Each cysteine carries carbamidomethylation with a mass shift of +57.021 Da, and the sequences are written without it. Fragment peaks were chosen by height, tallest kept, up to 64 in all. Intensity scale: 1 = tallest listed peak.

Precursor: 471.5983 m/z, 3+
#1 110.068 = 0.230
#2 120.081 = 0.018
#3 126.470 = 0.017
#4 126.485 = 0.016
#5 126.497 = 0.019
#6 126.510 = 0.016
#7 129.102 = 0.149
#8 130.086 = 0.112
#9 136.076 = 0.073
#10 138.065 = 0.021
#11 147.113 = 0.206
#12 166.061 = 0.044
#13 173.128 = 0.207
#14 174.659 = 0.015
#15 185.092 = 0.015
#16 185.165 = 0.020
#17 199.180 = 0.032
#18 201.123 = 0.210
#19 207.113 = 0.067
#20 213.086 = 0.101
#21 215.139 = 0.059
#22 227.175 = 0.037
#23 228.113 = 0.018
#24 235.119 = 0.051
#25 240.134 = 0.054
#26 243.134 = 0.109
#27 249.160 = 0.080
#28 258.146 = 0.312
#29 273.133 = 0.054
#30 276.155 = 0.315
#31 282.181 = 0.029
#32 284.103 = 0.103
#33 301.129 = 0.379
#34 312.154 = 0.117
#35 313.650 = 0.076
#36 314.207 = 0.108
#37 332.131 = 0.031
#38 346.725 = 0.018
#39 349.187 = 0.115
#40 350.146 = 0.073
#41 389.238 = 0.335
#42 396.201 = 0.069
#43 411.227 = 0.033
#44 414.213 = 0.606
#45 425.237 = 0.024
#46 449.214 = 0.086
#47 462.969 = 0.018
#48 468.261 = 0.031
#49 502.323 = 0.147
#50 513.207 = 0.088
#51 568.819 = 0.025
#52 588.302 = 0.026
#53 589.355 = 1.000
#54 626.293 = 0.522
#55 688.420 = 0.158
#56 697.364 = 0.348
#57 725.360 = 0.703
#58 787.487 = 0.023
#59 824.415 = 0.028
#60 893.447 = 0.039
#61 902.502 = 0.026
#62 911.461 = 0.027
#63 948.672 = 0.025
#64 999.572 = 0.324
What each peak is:
147.113	y1 +K
276.155	y2 +E
389.238	y3 +I
502.323	y4 +L
589.355	y5 +S
688.420	y6 +V
787.487	y7 +V
999.572	y9 +PD
568.819	y10^2+ +H
414.213	b3 +LYH
626.293	b5 +PD
313.650	b5^2+
725.360	b6 +V
911.461	b8 +VS
129.102	y1-H2O
130.086	y1-NH3
258.146	y2-H2O
396.201	b3-H2O
893.447	b8-H2O
249.160	a2
697.364	a6
173.128	internal-SL-CO
185.092	internal-PD-CO
199.180	internal-LI-CO
201.123	internal-SL
213.086	internal-PD
215.139	internal-IE-CO
227.175	internal-LI
235.119	internal-HP
243.134	internal-IE
273.133	internal-YH-CO
301.129	internal-YH
312.154	internal-PDV
314.207	internal-SLI
350.146	internal-HPD
411.227	internal-PDVV
449.214	internal-HPDV
513.207	internal-YHPD
136.076	immonium Y
Best candidate: LYHPDVVSLIEK (confidence 99%)
Modifications: none
Chemical formula: C66H105N15O19
Error: +1.4 ppm
Bonds covered: 9 of 11
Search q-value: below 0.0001
Protein's organism: Sordaria macrospora
Measured neutral mass: 1411.773 Da
Order not shown by the fragments: L1-Y2, P4-D5

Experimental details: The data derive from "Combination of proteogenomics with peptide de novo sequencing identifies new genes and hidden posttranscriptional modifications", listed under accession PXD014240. Origin (species): Sordaria macrospora. Sample conditions: strain: R19027 (wild type); genotype: wild type; genome: PRJNA391581; material: mycelium; time: 7 days; medium: BMM liquid medium; method: trypsin digestion, pH 8. Digest: trypsin.